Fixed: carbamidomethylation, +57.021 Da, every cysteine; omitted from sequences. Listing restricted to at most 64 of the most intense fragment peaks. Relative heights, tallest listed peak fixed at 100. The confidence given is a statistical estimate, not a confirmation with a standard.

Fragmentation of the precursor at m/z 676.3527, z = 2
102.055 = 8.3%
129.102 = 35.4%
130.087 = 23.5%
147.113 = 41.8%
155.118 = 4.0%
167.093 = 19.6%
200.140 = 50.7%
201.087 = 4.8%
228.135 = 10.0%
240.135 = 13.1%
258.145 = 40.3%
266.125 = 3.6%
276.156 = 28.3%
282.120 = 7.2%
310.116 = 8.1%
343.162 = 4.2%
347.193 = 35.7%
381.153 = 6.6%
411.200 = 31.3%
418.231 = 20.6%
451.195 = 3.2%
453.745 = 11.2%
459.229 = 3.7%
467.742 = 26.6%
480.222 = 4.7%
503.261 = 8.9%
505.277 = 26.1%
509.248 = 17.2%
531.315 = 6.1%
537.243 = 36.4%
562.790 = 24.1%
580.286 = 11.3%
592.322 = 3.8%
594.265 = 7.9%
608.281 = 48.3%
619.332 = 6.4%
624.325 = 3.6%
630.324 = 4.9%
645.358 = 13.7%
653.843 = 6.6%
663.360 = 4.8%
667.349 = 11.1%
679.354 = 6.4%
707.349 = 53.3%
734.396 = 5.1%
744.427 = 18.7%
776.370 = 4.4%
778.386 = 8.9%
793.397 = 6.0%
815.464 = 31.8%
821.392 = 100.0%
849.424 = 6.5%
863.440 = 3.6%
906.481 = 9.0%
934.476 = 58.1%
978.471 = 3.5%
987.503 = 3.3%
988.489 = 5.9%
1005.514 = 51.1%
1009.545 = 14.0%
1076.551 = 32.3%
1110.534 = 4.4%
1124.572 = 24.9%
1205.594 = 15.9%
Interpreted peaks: 102.06 (imm. E), 129.10 (y1-H2O), 130.09 (y1-NH3), 147.11 (y1), 200.14 (a2), 228.14 (b2), 258.15 (y2-H2O), 276.16 (y2), 480.22 (int(KS(ph)AL)), 562.79 (y9 2+), 594.27 (b5), 645.36 (y5), 667.35 (precursor-H2O 2+), 679.35 (a6), 707.35 (b6), 978.47 (y8-H2O), 1076.55 (b9), 1124.57 (y9), 1205.59 (b10)
Plausible peptides:
* QVKS(ph)ALQLQEK (prob. 0.99)
Modifications: phosphorylation on S4
Elemental formula: C55H99N16O21P
Monoisotopic mass: 1350.6908 Da
Precursor mass error: +0.0 ppm
Intensity explained: 38%
Neutral mass: 1350.691 Da
Order not fixed by the main ion series: Q1-V2, K3-A5, Q7-Q9

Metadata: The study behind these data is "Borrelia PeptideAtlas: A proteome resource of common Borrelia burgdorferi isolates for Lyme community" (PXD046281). In terms of species, the sample is from Borreliella burgdorferi. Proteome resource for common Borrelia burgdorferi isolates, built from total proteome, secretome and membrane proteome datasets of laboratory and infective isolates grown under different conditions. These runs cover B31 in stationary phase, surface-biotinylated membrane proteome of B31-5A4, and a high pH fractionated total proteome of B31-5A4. Recorded for this sample: run type: fraction series; strain: B31-5A4; extract: total proteome, high pH reversed-phase fractionation; fraction: fraction 10.